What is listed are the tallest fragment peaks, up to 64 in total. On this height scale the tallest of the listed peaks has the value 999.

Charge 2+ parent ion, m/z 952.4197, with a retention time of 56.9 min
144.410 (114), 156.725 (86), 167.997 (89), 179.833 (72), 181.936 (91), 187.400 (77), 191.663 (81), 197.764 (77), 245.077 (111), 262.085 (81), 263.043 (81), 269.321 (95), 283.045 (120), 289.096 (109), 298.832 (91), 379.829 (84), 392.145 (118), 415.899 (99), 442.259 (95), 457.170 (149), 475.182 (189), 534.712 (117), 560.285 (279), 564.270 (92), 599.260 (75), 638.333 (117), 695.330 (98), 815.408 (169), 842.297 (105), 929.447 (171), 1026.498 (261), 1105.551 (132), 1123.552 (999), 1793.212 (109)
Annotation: 1123.552 -> y12 | 560.285 -> y5 | 1026.498 -> y11 | 475.182 -> b4-H2O | 929.447 -> y10 | 815.408 -> y8 | 1105.551 -> y12-H2O | 392.145 -> b3 | 245.077 -> b2 | 289.096 -> int C[Carbamidomethyl]Q | 262.085 -> int TC[Carbamidomethyl]
Match: EDFTC[Carbamidomethyl]QPPGGPSAPC[Carbamidomethyl]GVK
Reliability: 90%
Close rivals: n/a
PTMs: carbamidomethylation on C5 and carbamidomethylation on C15
Mass error: +0.4 ppm
Intensity explained: 54%
Bond coverage: 7 of 17
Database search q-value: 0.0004
Protein match: Arsenite methyltransferase (AS3MT, A0A671TWS0)
Species: Sparus aurata
Observed mass: 1902.825 Da
Order taken from the database: E1-D2, T4-Q6, P11-A13, P14-K18

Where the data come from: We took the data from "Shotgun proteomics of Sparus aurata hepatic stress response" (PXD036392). The origin of the sample is Sparus aurata. Conditions of this sample: material: liver; trial: overcrowding; time: 54 days. Digested with trypsin. Instrument of acquisition: Q Exactive.